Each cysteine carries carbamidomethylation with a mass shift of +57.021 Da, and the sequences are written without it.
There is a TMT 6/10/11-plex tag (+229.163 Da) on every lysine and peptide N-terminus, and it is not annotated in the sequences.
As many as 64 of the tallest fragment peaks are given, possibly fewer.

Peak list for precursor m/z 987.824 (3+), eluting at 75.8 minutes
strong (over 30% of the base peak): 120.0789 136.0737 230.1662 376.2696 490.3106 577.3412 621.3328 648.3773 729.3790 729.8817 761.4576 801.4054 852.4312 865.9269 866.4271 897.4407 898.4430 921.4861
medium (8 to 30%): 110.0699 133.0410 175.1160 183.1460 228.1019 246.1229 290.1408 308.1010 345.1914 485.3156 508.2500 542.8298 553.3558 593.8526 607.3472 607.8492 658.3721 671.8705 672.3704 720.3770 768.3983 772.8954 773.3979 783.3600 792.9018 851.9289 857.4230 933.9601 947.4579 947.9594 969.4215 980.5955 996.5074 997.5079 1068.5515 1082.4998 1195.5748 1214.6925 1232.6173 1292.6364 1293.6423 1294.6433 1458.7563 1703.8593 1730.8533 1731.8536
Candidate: ALRITNVSEEDSGEYFCLASNK [firm, 99%]
Elemental formula: C122[13C]8H207N31[15N]2O43S
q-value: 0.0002
Protein's organism: Mus musculus
Precursor neutral mass: 2960.450 Da
Labelled peaks: 120.08 (imm F) | 133.04 (imm C(cam)) | 136.07 (imm Y) | 230.17 (tag ion) | 308.10 (int FC) | 376.27 (y1) | 490.31 (y2) | 542.83 (b8²⁺) | 553.36 (b3-NH3) | 577.34 (y3) | 607.35 (b9²⁺) | 648.38 (y4) | 671.87 (b10²⁺) | 672.37 (b10²⁺ M+1) | 720.38 (b11-H2O²⁺) | 729.38 (b11²⁺) | 761.46 (y5) | 772.90 (b12²⁺) | 773.40 (b12²⁺ M+1) | 792.90 (b13-NH3²⁺) | 801.41 (b13²⁺) | 857.42 (b14-NH3²⁺) | 865.93 (b14²⁺) | 866.43 (b14²⁺ M+1) | 921.49 (y6) | 947.46 (b15²⁺) | 947.96 (b15²⁺ M+1) | 980.60 (b7-NH3) | 1068.55 (y7) | 1730.85 (b14) | 1731.85 (b14 M+1)

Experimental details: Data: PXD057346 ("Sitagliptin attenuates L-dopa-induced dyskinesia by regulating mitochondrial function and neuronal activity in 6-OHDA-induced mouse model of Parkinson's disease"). The biological material was derived from Mus musculus. Conditions of this sample: run type: fraction series; material: striatum; mixed conditions: vehicle + L-dopa and sitagliptin + L-dopa; fraction: fraction 03. Cleavage enzyme: trypsin. Tandem mass spectra were obtained on Orbitrap Exploris 240 by means of HCD fragmentation.